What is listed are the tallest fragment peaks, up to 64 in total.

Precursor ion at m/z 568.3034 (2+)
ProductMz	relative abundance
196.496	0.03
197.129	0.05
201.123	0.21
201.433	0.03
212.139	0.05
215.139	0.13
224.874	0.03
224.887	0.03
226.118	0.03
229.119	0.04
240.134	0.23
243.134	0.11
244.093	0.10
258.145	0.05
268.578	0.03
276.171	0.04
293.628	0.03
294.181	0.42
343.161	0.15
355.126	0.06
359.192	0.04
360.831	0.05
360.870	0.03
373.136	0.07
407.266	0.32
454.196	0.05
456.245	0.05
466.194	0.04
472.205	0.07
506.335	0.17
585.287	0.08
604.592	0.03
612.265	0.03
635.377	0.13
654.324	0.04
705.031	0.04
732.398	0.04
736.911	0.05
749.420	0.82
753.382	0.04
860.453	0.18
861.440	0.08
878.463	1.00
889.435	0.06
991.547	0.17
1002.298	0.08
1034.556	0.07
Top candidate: GSLENEVLFK
Estimated confidence: 0.99
Modified residues: none; Elemental formula: C51H82N12O17; Calculated mass: 1134.5921 Da; Mass error: +0.1 ppm; Bonds covered: 7 of 9; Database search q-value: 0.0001; Protein: DNA-directed RNA polymerase I subunit RPA190 (RPA190, P10964); Location: 763-772
Fragment ions: 294.18 y2, 407.27 y3, 506.34 y4, 635.38 y5, 749.42 y6, 878.46 y7, 991.55 y8, 258.15 b3, 276.17 y2-H2O, 732.40 y6-NH3, 860.45 y7-H2O, 861.44 y7-NH3, 240.13 b3-H2O, 612.27 b6-H2O, 201.12 internal SL, 215.14 internal LE-CO, 229.12 internal EV, 243.13 internal LE, 244.09 internal EN, 343.16 internal NEV, 355.13 internal ENE-H2O, 373.14 internal ENE, 456.25 internal NEVL, 472.21 internal ENEV

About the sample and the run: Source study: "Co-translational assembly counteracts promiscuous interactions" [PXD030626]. In terms of species, the sample is from Saccharomyces cerevisiae. Sample conditions: material: affinity pull-down eluate. The digestion used trypsin. The mass spectrometer used for acquisition was Orbitrap Fusion Lumos. Where isotope peaks gave a fragment's charge, it was converted to its singly charged m/z.